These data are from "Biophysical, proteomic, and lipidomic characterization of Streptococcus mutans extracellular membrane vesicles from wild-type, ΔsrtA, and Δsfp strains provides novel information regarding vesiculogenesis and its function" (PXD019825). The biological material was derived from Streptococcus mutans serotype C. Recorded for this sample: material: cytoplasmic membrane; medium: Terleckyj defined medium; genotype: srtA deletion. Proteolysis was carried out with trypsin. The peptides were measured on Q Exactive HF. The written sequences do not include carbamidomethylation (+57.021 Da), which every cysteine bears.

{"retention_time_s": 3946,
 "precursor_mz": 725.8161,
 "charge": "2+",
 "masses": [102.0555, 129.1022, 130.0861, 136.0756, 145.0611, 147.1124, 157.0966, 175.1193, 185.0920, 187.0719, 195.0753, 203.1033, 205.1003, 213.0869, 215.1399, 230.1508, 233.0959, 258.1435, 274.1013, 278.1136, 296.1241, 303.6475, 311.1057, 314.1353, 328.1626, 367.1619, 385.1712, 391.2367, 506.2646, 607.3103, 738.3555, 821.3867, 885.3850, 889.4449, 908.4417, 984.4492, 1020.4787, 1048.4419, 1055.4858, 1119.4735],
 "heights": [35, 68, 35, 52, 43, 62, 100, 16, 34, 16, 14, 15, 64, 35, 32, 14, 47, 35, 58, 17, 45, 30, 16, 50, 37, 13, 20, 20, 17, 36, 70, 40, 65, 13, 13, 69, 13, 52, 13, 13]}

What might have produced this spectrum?
ETTAYM[Oxidation]MTDMLK
P(correct): 95%

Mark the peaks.
a1 = 102.0555, y1-H2O = 129.1022, y1-NH3 = 130.0861, Imm-Y = 136.0756, y1 = 147.1124, a2 = 203.1033, int. MT-CO = 205.1003, b2-H2O = 213.0869, int. MT = 233.0959, int. YM[Oxidation] = 311.1057, b3-H2O = 314.1353, b4-H2O = 385.1712, y3 = 391.2367, y4 = 506.2646, y5 = 607.3103, y6 = 738.3555, y7-CH4SO = 821.3867, y7 = 885.3850, y8-CH4SO = 984.4492, y8 = 1048.4419, y9-CH4SO = 1055.4858, y9 = 1119.4735

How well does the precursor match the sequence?
The error is -0.9 ppm, given a calculated m/z of 725.8168.

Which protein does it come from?
Penicillin-binding protein PBP1A (pbp1a, A0AAX1K0V0), residues 555 to 566.